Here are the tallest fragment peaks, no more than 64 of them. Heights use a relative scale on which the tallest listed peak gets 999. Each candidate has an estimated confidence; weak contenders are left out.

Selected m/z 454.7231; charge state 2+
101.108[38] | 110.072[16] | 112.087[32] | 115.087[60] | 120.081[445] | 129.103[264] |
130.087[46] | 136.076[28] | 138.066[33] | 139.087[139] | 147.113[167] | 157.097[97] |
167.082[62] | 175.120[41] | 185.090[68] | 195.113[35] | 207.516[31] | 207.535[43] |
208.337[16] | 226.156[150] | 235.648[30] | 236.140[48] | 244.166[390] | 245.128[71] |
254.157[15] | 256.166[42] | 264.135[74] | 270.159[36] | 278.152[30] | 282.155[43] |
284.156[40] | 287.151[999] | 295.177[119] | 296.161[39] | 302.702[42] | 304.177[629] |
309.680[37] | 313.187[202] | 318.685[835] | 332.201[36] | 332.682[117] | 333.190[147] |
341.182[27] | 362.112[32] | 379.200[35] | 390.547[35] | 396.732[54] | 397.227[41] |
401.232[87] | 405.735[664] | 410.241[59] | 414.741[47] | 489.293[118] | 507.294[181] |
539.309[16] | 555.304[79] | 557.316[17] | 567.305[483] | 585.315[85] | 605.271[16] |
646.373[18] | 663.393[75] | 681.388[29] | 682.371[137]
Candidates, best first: {"FRPPS[Phospho]PK": "very high"}
Modifications: phosphorylation on S5 | Monoisotopic mass: 907.4317 Da | Precursor mass error: -0.1 ppm | Intensity explained: 64% | Bonds covered: 4 of 6 | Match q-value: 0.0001 | Protein's organism: Neurospora crassa | Measured neutral mass: 907.432 Da
Ion assignments: 101.11 [imm(K)]; 112.09 [imm(R-NH3)]; 120.08 [imm(F)]; 129.10 [y(1)-H2O]; 130.09 [y(1)-NH3]; 147.11 [y(1)]; 195.11 [int. PP]; 226.16 [y(2)-H2O]; 244.17 [y(2)]; 284.16 [b(5)-H3PO4 2+]; 287.15 [b(2)-NH3]; 304.18 [b(2)]; 313.19 [y(3)-H3PO4]; 332.20 [y(6)-H3PO4 2+]; 332.68 [b(6)-H3PO4 2+]; 362.11 [int. PPS[Phospho]]; 401.23 [b(3)]; 405.74 [precursor-H3PO4 2+]; 410.24 [y(4)-H3PO4]; 507.29 [y(5)-H3PO4]; 567.31 [b(5)-H3PO4]; 605.27 [y(5)]; 663.39 [y(6)-H3PO4]

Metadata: The sample was obtained from Neurospora crassa. The sample: strain: FGSC 2489; genotype: wild type; medium: Vogel's salts, pre-grown on 2% sucrose; treatment: glucomannodextrins; dose: 2 mM; time: 2 minute; extract: IMAC phosphopeptide enrichment. Proteolysis was carried out with trypsin. Instrument | Q Exactive.